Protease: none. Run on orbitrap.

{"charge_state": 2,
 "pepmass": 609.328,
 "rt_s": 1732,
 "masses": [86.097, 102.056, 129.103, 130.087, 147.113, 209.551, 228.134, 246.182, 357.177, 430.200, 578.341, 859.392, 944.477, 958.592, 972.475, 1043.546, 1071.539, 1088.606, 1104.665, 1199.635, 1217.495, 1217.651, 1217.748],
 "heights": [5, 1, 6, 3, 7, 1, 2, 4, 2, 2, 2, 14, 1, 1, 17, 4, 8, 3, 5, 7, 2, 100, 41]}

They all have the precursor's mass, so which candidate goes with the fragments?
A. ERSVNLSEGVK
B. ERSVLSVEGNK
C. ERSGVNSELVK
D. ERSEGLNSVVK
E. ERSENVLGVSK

C - ERSGVNSELVK. b and y ions that find a matching peak: 5 for A, 3 for B, 7 for C, 5 for D and 3 for E.

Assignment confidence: 99%
Interpreted peaks: imm. L/I at 86.10, a1 at 102.06, y1-H2O at 129.10, y1-NH3 at 130.09, y1 at 147.11, y2 at 246.18, b4 at 430.20, b8 at 859.39, a9 at 944.48, b9 at 972.48, a10 at 1043.55, b10 at 1071.54, y10 at 1088.61, precursor at 1217.65